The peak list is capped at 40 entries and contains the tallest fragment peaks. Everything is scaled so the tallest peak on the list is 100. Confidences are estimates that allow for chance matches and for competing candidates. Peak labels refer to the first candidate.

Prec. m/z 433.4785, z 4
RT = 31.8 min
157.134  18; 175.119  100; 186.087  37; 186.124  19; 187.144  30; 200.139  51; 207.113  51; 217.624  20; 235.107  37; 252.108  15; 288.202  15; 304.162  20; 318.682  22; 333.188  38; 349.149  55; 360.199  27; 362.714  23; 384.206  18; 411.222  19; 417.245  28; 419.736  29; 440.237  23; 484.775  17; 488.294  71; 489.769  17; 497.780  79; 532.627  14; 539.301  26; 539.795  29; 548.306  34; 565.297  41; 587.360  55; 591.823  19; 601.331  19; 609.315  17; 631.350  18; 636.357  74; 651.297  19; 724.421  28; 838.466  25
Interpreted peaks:
y1 175.12
y9^2 497.78
y4 488.29
y5 587.36
b3 349.15
internal-KA 200.14
a2 207.11
internal-AN 186.09
b2 235.11
y10^2 548.31
y7^2 419.74
y10-NH3^2 539.80
y6 724.42
y3 360.20
y10-H2O^2 539.30
y7 838.47
y6^2 362.71
y11^2 591.82
y7-NH3^2 411.22
internal-NH 252.11
Candidate peptides: {"YANISSTGVNHVKANR": 0.99}
Molecular formula: C73H119N25O24
Mass error: -0.6 ppm
Matched intensity: 63%
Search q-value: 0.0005
Stretches of unproven order: Y1-A2, I4-S5, G8-V9, A14-N15

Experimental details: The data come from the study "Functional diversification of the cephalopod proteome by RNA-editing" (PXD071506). Organisms in this study: Homo sapiens and Doryteuthis pealeii. Proteins were proteolysed with trypsin. Spectra were recorded on Orbitrap Exploris 480 using HCD fragmentation.